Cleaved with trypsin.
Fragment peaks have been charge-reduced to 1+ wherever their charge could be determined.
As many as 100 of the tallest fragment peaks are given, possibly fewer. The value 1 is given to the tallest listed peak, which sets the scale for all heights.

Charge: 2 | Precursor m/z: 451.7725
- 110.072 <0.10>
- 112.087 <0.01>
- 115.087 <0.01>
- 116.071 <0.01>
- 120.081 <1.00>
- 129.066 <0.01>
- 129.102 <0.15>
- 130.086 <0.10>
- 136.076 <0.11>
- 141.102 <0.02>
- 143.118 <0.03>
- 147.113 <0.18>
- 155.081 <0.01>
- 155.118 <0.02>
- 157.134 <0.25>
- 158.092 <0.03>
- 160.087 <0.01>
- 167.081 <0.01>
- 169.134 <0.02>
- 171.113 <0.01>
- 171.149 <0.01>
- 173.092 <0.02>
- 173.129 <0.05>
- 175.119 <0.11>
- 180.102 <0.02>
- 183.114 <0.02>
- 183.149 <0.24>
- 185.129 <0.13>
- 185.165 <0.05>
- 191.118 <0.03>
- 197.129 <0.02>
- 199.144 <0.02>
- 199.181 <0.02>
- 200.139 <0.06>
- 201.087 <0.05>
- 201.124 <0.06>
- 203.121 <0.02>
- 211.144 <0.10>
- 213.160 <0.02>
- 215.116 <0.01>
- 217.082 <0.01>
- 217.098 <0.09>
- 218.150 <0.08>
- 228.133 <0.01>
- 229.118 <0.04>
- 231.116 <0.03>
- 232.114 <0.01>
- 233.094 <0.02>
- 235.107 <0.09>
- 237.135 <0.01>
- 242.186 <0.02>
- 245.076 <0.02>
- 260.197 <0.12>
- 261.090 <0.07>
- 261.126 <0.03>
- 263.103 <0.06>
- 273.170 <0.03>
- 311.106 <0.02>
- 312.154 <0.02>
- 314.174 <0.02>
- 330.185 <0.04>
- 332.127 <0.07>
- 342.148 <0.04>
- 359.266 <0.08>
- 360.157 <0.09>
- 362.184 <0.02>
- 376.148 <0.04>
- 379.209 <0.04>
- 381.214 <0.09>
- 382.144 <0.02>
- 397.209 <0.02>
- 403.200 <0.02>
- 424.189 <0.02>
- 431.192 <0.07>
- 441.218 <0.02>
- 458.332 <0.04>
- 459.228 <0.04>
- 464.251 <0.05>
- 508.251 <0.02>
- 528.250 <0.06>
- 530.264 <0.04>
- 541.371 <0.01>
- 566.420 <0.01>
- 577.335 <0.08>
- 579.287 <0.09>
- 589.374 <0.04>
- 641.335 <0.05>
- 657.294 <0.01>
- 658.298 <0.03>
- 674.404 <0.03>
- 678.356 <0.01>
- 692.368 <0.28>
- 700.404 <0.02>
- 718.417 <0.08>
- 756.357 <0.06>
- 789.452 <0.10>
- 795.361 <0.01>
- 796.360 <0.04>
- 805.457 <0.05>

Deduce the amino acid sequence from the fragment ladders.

The precursor's neutral mass is 901.530 Da, given m/z 451.7725 and charge 2+.

y series | from C-terminus | start H2O + H+ (19.018):
y1 147.113: +128.095 = K
y2 260.197: +113.084 = L/I
y3 359.266: +99.069 = V
y4 458.332: +99.066 = V
y5 589.374: +131.042 = M
y6 718.417: +129.043 = E
y7 789.452: +71.035 = A
How far from the last y ion to MH+? 113.09 = L/I

b ladder as read from the N-terminus, with a proton (1.007) as the base:
b2 185.129: +184.122 = a gap that may be A + L/I (this step gives no order)
b3 314.174: +129.045 = E

Assigned peptide LAEMVVLK, theoretical mass 901.531 Da. The steps do not tell L from I, so the letters chosen there are not shown by the ladders.

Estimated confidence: secure, 99%
Fragment matches: 147.11: y1+ | 260.20: y2+ | 359.27: y3+ | 458.33: y4+ | 589.37: y5+ | 718.42: y6+ | 789.45: y7+ | 185.13: b2+ | 314.17: b3+ | 129.10: y1-H2O+ | 130.09: y1-NH3+ | 242.19: y2-H2O+ | 700.40: y6-H2O+ | 157.13: a2+